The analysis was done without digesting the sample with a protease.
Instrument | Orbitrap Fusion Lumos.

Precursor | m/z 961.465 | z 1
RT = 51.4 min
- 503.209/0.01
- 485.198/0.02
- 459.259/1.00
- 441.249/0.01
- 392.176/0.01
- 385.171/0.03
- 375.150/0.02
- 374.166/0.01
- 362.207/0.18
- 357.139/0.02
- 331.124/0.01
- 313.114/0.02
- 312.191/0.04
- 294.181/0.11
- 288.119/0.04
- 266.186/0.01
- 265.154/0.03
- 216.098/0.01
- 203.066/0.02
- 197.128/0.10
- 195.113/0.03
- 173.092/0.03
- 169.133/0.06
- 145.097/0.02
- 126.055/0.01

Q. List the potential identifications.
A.
1. TADSQPPVF	99%

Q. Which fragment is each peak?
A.
459.259,y4
362.207,y3
294.181,int PPV
197.128,int PV
169.133,int PV-28
288.119,b3
173.092,b2
195.113,int PP
265.154,y2
203.066,int DS
485.198,b5-18
145.097,a2
375.150,b4
313.114,int DSQ-18
357.139,b4-18
216.098,int SQ
441.249,y4-18
503.209,b5
331.124,int DSQ

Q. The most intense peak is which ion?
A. That's y4 at m/z 459.259, in other words the last 4 residues (PPVF), charge 1+.

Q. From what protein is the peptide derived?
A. Transcription intermediary factor 1-beta (TRIM28, Q13263), residues 498 to 506.

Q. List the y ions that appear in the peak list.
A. y2, y3 and y4.